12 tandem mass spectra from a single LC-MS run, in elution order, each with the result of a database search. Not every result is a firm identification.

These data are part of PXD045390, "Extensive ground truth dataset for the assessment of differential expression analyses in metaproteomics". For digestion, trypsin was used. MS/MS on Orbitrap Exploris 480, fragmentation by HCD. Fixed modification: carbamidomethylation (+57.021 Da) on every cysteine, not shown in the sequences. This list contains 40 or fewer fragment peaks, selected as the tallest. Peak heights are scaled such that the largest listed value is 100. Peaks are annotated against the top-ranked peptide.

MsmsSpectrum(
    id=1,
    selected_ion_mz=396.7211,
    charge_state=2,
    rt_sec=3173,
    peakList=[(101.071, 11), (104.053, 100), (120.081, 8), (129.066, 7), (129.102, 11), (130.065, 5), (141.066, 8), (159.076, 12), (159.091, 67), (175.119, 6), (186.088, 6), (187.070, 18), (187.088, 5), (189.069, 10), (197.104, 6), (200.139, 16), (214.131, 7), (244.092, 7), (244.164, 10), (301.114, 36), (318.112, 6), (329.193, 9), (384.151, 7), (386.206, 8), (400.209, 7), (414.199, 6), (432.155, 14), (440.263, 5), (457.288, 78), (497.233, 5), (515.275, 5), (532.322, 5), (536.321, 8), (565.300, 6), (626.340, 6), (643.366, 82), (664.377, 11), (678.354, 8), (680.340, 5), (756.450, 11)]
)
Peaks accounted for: 101.07 is a2 | 664.38 is y6 | 536.32 is y4 | 120.08 is imm F | 129.07 is b2 | 175.12 is y1 | 186.09 is b3
Possible identities:
#1 GAGAFLTR	0.90
Formula: C35H57N11O10
Probable co-eluting peptide: MGENIWGRPK (3+), giving 189.07 is b2 | 244.16 is y2 | 318.11 is b3 | 432.16 is b4 | 457.29 is y4 | 643.37 is y5 | 756.45 is y6

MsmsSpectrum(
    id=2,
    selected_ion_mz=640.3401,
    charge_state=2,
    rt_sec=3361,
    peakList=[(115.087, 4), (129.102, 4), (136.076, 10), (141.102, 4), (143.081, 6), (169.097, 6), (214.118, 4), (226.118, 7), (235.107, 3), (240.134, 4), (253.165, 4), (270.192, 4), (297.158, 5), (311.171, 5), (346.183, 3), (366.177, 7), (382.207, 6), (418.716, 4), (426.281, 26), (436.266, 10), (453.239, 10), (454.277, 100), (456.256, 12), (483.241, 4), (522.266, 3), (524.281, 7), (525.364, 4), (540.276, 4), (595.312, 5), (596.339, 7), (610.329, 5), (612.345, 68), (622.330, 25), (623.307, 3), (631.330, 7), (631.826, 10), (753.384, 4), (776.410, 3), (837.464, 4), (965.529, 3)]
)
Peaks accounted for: 631.83 is prec-17^2 | 631.33 is prec-18^2 | 483.24 is y4 | 837.46 is y7 | 346.18 is y3 | 965.53 is y8
Possible identities:
#1 QWQQLLHGNR	0.90
Formula: C56H86N20O15

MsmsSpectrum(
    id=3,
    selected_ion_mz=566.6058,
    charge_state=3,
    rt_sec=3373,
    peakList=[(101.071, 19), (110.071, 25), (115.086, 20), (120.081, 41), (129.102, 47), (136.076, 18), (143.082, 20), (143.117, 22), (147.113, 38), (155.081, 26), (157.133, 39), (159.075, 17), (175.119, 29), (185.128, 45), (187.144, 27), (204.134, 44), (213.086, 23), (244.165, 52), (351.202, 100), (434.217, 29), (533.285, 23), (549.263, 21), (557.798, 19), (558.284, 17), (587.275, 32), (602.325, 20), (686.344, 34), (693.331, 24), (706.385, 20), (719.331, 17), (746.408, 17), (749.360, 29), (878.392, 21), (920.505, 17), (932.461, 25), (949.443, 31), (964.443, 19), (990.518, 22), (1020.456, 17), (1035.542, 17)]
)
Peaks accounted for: 244.17 is y2 | 129.10 is y1-18 | 120.08 is imm F | 147.11 is y1 | 110.07 is imm H | 101.07 is a1 | 719.33 is y6
Possible identities:
#1 QAGGPFVANHCDLSPK	0.60

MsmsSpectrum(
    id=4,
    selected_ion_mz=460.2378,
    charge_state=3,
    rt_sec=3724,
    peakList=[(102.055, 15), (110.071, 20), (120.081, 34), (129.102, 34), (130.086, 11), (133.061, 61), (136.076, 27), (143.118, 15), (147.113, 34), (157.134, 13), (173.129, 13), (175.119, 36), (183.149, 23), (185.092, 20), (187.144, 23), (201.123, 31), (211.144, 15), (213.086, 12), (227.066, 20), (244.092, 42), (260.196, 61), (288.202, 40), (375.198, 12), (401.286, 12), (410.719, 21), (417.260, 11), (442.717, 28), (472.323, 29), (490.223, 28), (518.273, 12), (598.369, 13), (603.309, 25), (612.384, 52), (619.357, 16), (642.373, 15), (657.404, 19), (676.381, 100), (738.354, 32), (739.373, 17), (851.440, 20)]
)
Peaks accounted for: 129.10 is y1-18 | 147.11 is y1 | 738.35 is y6 | 201.12 is y2-17 | 136.08 is imm Y | 110.07 is imm H | 851.44 is y7 | 102.06 is a1 | 518.27 is y4 | 213.09 is b2-18 | 130.09 is y1-17
Possible identities:
#1 ETSPLIGYYHAK	0.90
Formula: C64H95N15O19

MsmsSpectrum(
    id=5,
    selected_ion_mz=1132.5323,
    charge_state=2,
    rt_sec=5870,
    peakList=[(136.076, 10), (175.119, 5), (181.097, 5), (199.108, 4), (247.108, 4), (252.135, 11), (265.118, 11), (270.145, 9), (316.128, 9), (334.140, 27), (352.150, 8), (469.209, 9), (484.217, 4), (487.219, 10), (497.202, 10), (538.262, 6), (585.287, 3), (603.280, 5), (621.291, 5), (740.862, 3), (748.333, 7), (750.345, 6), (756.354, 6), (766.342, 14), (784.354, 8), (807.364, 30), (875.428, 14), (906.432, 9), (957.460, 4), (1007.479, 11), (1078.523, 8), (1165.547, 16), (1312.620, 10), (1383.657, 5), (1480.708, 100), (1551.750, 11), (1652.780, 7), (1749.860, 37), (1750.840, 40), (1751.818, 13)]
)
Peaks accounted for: 1480.71 is y14 | 1749.86 is y17 | 807.36 is y7 | 334.14 is b3-18 | 1165.55 is y11 | 766.34 is b7-18 | 875.43 is y17^2 | 1007.48 is y9 | 252.14 is PTA-18 internal | 265.12 is b2 | 1551.75 is y15 | 136.08 is imm Y | 497.20 is b4-18 | 1312.62 is y12 | 906.43 is y8 | 270.15 is PTA internal | 1078.52 is y10 | 352.15 is b3 | 784.35 is b7 | 1652.78 is y16 | 538.26 is y4 | 750.35 is y6 | 756.35 is a7 | 181.10 is PT-18 internal | 1383.66 is y13 | 175.12 is y1 | 247.11 is b2-18 | 199.11 is PT internal | 740.86 is y14^2
Possible identities:
#1 YTSYPTAPAFSATVGPDEYAR	0.99
Formula: C103H146N24O34

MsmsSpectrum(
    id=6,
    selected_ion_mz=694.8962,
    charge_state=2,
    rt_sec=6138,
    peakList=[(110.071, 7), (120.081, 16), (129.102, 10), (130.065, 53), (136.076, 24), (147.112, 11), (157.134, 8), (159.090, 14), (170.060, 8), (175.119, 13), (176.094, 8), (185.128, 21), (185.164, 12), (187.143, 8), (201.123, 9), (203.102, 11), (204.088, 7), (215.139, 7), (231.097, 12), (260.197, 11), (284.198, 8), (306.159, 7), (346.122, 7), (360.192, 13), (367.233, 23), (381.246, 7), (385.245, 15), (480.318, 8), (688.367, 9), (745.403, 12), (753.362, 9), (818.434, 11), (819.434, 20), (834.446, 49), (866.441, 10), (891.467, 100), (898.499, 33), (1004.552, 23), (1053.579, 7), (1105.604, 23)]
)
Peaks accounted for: 891.47 is y9 | 834.45 is y8 | 1004.55 is y10 | 1105.60 is y11 | 367.23 is b4-18 | 185.13 is b2 | 120.08 is imm F | 385.25 is b4 | 360.19 is y7-18^2 | 175.12 is y1 | 201.12 is VT internal | 187.14 is TI-28 internal | 284.20 is b3 | 480.32 is b5-18 | 157.13 is a2 | 215.14 is TI internal
Possible identities:
#1 LAVTIGPGSFTGIR	0.65
#2 IAVTIGPGSFTGIR	0.25
I/L variants: identical fragment masses.

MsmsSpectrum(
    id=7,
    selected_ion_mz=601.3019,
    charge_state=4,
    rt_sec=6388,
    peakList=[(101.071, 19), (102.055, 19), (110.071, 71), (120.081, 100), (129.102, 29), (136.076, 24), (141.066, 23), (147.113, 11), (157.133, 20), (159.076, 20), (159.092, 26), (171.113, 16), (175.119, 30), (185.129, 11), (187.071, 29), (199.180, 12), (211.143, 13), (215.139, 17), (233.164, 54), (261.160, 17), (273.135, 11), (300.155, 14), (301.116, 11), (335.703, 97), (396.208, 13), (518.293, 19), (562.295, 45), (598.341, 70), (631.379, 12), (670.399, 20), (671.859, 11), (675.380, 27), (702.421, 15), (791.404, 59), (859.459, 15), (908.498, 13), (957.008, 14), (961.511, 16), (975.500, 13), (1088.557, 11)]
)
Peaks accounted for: 120.08 is imm F | 335.70 is y5^2 | 598.34 is y10^2 | 175.12 is y1 | 187.07 is b2 | 159.09 is imm W | 670.40 is y5 | 159.08 is a2 | 101.07 is imm Q | 102.06 is imm E | 301.12 is b3
Possible identities:
#1 ADNWQAMFKDPSILDPEIRR	0.90
Formula: C106H164N30O32S

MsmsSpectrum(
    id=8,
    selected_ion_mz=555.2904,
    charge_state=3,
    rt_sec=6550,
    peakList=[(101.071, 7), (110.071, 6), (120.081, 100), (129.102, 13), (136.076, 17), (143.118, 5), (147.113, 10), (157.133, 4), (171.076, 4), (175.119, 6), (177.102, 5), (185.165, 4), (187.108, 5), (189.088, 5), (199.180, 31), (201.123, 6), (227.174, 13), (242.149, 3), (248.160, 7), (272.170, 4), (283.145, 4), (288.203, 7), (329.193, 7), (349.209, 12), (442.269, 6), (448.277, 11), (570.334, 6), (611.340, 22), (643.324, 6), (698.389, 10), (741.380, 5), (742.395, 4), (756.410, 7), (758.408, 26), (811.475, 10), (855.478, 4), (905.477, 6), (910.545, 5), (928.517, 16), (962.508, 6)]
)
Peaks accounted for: 120.08 is imm F | 199.18 is a2 | 758.41 is y6 | 611.34 is y5 | 136.08 is imm Y | 227.17 is b2 | 129.10 is y1-18 | 349.21 is y3 | 448.28 is y4 | 147.11 is y1 | 248.16 is y2 | 201.12 is LS internal | 905.48 is y7 | 189.09 is ST internal | 741.38 is b8-18 | 171.08 is ST-18 internal
Possible identities:
#1 LLSTADTGFFYVTTK	0.99
Formula: C78H118N16O24

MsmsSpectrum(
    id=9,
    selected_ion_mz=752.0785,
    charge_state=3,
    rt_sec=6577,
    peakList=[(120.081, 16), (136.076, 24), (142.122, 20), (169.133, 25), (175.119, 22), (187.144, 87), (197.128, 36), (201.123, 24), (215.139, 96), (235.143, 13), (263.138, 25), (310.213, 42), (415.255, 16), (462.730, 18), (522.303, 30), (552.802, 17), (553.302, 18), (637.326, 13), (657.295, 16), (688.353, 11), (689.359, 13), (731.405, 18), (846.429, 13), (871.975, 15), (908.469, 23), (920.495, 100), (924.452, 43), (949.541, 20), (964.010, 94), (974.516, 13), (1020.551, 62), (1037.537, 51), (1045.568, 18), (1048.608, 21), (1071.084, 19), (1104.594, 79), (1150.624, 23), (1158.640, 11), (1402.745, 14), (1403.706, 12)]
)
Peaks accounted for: 920.50 is y16^2 | 215.14 is b2 | 964.01 is y17^2 | 187.14 is a2 | 1020.55 is y18^2 | 310.21 is b3-18 | 197.13 is b2-18 | 201.12 is IS internal | 175.12 is y1 | 949.54 is b9-18 | 1071.08 is y19^2 | 1045.57 is y9 | 553.30 is PNLLD internal | 731.41 is y6 | 415.26 is b4 | 871.98 is y15^2 | 846.43 is y7 | 974.52 is y8 | 1158.64 is y10
Possible identities:
#1 LTISPNLLDELAKDEGKLER	0.99
Formula: C98H168N26O34

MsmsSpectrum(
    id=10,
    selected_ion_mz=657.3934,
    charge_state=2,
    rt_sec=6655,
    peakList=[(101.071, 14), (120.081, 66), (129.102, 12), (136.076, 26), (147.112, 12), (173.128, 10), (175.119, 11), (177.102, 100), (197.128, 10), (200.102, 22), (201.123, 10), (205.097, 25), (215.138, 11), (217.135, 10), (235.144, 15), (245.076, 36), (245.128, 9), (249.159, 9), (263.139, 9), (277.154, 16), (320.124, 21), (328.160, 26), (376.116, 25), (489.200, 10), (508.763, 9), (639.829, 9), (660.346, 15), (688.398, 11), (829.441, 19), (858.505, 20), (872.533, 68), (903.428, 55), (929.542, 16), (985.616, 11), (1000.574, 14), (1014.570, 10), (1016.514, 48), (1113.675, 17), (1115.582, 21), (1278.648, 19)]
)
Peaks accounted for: 858.51 is y8 | 929.54 is y9 | 1000.57 is y10 | 688.40 is y6 | 215.14 is b2 | 175.12 is y1 | 197.13 is b2-18
Possible identities:
#1 ITVAAGILTDLAR	0.90
Formula: C58H104N16O18
Probable co-eluting peptide: GFDEMIYVLGADHGGYVK (3+), giving 147.11 is y1 | 205.10 is b2 | 320.12 is b3 | 660.35 is y6 | 903.43 is y9 | 1016.51 is y10 | 1115.58 is y11 | 1278.65 is y12

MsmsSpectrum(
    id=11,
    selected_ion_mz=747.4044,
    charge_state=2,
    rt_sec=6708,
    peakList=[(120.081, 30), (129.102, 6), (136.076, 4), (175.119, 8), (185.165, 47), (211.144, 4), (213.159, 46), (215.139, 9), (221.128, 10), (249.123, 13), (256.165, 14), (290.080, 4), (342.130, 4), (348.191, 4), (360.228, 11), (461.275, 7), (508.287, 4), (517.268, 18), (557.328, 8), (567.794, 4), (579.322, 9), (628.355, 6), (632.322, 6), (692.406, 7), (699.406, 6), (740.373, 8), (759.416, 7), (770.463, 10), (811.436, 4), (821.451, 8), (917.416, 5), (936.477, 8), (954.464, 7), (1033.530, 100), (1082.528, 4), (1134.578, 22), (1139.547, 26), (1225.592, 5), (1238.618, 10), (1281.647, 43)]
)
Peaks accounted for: 1033.53 is y9 | 185.17 is a2 | 213.16 is b2 | 1281.65 is y11 | 120.08 is imm F | 1134.58 is y10 | 517.27 is y9^2 | 249.12 is FT internal | 360.23 is b3 | 221.13 is FT-28 internal | 579.32 is y5 | 821.45 is y7 | 936.48 is y8 | 175.12 is y1 | 461.28 is b4 | 692.41 is y6 | 632.32 is y11-18^2 | 136.08 is imm Y | 567.79 is y10^2 | 508.29 is y4 | 348.19 is VFT internal | 342.13 is PDE internal
Possible identities:
#1 IVFTPDEIAYAVR	0.99
Formula: C70H108N16O20

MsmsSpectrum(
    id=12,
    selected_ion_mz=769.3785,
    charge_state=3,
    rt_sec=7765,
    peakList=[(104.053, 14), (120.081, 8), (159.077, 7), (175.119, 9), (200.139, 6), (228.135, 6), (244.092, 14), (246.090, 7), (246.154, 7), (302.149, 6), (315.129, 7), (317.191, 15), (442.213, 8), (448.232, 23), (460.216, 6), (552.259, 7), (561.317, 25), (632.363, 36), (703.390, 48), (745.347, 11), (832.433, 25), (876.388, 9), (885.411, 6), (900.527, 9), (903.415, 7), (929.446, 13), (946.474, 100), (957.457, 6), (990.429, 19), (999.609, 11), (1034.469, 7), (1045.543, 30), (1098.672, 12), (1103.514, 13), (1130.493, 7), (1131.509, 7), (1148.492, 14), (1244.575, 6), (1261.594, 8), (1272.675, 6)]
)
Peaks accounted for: 946.47 is y9 | 703.39 is y7 | 632.36 is y6 | 1045.54 is y10 | 561.32 is y5 | 832.43 is y8 | 448.23 is y4 | 317.19 is y3 | 1148.49 is b12 | 244.09 is NE internal | 104.05 is imm M | 929.45 is y9-17 | 175.12 is y1 | 1261.59 is b13 | 120.08 is imm F | 442.21 is b5-18 | 246.15 is y2 | 159.08 is b2 | 903.42 is b10 | 1034.47 is b11 | 315.13 is NEA internal | 246.09 is MN internal | 1130.49 is b12-18 | 1244.58 is b13-17 | 885.41 is b10-18 | 302.15 is PGF internal | 228.14 is a3 | 460.22 is b5 | 1272.68 is y12
Possible identities:
#1 GTPGFSGADLMNLVNEAALMAAR	0.99
Formula: C98H160N28O32S2